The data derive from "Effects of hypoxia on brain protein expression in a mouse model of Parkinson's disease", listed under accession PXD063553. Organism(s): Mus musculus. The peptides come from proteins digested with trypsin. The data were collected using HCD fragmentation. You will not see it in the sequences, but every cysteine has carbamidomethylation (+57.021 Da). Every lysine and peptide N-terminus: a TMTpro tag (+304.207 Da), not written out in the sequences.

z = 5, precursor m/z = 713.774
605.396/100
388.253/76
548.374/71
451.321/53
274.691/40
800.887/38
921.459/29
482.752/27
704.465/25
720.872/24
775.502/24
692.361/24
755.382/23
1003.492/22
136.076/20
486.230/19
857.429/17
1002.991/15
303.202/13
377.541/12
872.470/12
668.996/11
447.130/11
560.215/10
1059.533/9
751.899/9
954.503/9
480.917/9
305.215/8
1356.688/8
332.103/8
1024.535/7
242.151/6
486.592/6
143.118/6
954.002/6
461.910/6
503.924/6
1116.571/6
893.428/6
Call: T[Phospho]PPQRPPPQGCLQYILDCNGIAVGPK - very high
Modified residues: phosphorylation on T1; Elemental formula: C142[13C]14H253N38[15N]4O46PS2; Calculated monoisotopic mass: 3563.8279 Da; Backbone bonds with an ion: 14 of 25; Protein: Isoform IIb of Synapsin-2 (Syn2, Q64332-2); Residues: 449-474; Taxon: Mus musculus; Residues the ladder does not order: P2-R5, P6-Q9, L16-I21
Fragment ions: [(451.321, "y1 +K"), (548.374, "y2 +P"), (274.691, "y2^2+"), (605.396, "y3 +G"), (303.202, "y3^2+"), (704.465, "y4 +V"), (775.502, "y5 +A"), (388.253, "y5^2+"), (486.230, "b1 +T[Phospho]"), (482.752, "b5^2+"), (692.361, "b9^2+"), (720.872, "b10^2+ +G"), (800.887, "b11^2+ +C"), (857.429, "b12^2+ +L"), (921.459, "b13^2+ +Q"), (1002.991, "b14^2+ +Y"), (1059.533, "b15^2+ +I"), (751.899, "b11-98^2+"), (872.470, "b13-98^2+"), (954.002, "b14-98^2+"), (242.151, "int LQ"), (332.103, "int CNG"), (447.130, "int DCNG"), (136.076, "Imm-Y"), (305.215, "intact tag"), (954.503, "b14-98^2+ iso1"), (1003.492, "b14^2+ iso1")]